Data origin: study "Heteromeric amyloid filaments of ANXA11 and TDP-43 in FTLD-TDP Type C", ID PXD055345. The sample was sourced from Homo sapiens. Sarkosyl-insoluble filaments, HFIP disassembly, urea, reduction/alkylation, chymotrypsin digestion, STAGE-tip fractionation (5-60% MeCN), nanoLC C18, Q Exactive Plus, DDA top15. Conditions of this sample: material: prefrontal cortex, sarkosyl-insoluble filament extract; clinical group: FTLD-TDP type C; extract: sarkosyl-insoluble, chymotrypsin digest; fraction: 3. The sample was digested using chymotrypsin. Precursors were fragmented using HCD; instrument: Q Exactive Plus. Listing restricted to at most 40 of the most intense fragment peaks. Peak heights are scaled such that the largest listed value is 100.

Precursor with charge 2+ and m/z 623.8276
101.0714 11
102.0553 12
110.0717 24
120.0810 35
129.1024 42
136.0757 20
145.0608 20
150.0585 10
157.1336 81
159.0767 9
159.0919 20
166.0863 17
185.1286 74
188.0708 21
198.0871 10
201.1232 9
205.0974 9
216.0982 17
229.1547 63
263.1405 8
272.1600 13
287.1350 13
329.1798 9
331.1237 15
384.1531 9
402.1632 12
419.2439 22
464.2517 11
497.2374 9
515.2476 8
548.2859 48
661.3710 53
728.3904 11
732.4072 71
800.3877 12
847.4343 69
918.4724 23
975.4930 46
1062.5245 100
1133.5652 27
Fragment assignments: 150.0585 (y1 +M), 263.1405 (y2 +I), 419.2439 (y3 +R), 548.2859 (y4 +E), 661.3710 (y5 +I), 732.4072 (y6 +A), 847.4343 (y7 +D), 918.4724 (y8 +A), 975.4930 (y9 +G), 1062.5245 (y10 +S), 1133.5652 (y11 +A), 185.1286 (b2 +LA), 272.1600 (b3 +S), 329.1798 (b4 +G), 515.2476 (b6 +AD), 497.2374 (b6-H2O), 157.1336 (a2), 145.0608 (int(SG)), 159.0767 (int(AS)), 198.0871 (int(ASG-H2O)), 216.0982 (int(ASG)), 287.1350 (int(ASGA)), 331.1237 (int(SGAD)), 102.0553 (imm(E))
Assignment: LASGADAIERIM
Conf.: confident, 99%
Mods: none; Chemical formula: C52H91N15O18S; Mass error: +1.5 ppm; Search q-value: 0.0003; Neutral mass: 1245.641 Da; Cleavage: one end was not made by the enzyme; Order taken from the database: none